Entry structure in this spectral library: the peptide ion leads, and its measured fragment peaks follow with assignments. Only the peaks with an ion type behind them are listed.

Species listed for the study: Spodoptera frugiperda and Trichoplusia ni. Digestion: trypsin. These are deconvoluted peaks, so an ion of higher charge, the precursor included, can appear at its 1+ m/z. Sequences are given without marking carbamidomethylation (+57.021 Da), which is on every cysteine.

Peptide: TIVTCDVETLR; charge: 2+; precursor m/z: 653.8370
[173.129] 4 internal VT-CO
[175.119] 6 y(1)
[183.113] 4 internal VT-H2O
[187.144] 66 a(2)
[201.123] 6 internal VT
[215.139] 39 b(2)
[276.067] 1 internal CD
[288.202] 1 y(2)
[314.209] 5 b(3)
[389.252] 4 y(3)
[415.258] 1 b(4)
[446.715] 3 y(7)++
[497.241] 2 y(8)++
[518.294] 6 y(4)
[537.769] 4 y(9)-H2O++
[617.364] 15 y(5)
[732.389] 17 y(6)
[892.420] 36 y(7)
[975.450] 3 y(8)-H2O
[993.467] 100 y(8)
[1074.532] 2 y(9)-H2O
[1092.537] 92 y(9)
Estimated probability: 0.99

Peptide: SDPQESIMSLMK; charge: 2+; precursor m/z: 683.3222
[129.102] 4 y(1)-H2O
[147.113] 9 y(1)
[175.071] 3 a(2)
[198.124] 8 internal PQ-CO
[203.068] 2 b(2)
[226.118] 30 internal PQ
[278.153] 10 y(2)
[355.160] 10 internal PQE
[391.242] 3 y(3)
[442.193] 6 internal PQES
[478.272] 9 y(4)
[524.762] 4 y(9)-H2O++
[573.296] 3 y(10)-H2O++
[609.313] 14 y(5)
[722.400] 4 y(6)
[809.429] 32 y(7)
[938.468] 59 y(8)
[1049.498] 10 y(9)-NH3
[1066.515] 21 y(9)
[1146.548] 27 y(10)-NH3
[1163.581] 100 y(10)
Estimated probability: 0.99

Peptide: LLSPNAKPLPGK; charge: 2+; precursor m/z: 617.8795
[129.102] 5 y(1)-H2O
[147.113] 18 y(1)
[199.181] 32 a(2)
[201.124] 4 internal LS
[227.176] 26 b(2)
[301.186] 33 y(3)
[314.207] 6 b(3)
[495.787] 13 y(10)-H2O++
[504.797] 27 y(10)++
[511.328] 8 y(5)
[824.494] 5 y(8)
[921.551] 100 y(9)
[1008.583] 26 y(10)
Estimated probability: 0.99

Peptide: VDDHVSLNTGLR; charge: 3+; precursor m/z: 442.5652
[175.119] 100 y(1)
[288.200] 13 y(2)
[345.223] 97 y(3)
[368.120] 99 internal DDH
[439.193] 53 a(4)
[446.271] 100 y(4)
[467.190] 63 b(4)
[542.302] 27 y(5)-H2O
[543.284] 49 y(5)-NH3
[560.316] 91 y(5)
[566.254] 34 b(5)
[604.803] 27 y(11)-H2O++
[605.293] 32 y(11)-NH3++
[613.809] 13 y(11)++
[635.277] 35 b(6)-H2O
[673.408] 33 y(6)
[742.420] 13 y(7)-H2O
[743.411] 82 y(7)-NH3
[748.358] 12 b(7)-H2O
[760.437] 98 y(7)
[842.476] 28 y(8)-NH3
[859.494] 44 y(8)
Estimated probability: 0.99

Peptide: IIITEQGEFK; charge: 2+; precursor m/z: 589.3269
[120.081] 6 imm F
[129.102] 6 y(1)-H2O
[199.181] 63 a(2)
[227.176] 34 b(2)
[480.248] 7 y(4)
[737.344] 5 y(6)
[838.396] 29 y(7)
[951.475] 100 y(8)
[1064.565] 6 y(9)
Estimated probability: 0.98

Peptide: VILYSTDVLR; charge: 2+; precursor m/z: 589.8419
[136.076] 8 imm Y
[175.119] 15 y(1)
[185.165] 41 a(2)
[213.160] 31 b(2)
[249.160] 6 internal LY-CO
[277.155] 2 internal LY
[326.244] 5 b(3)
[387.272] 7 y(3)
[502.303] 2 y(4)
[603.348] 7 y(5)
[690.379] 42 y(6)
[835.428] 4 y(7)-H2O
[853.442] 64 y(7)
[966.527] 100 y(8)
[1079.618] 3 y(9)
Estimated probability: 0.99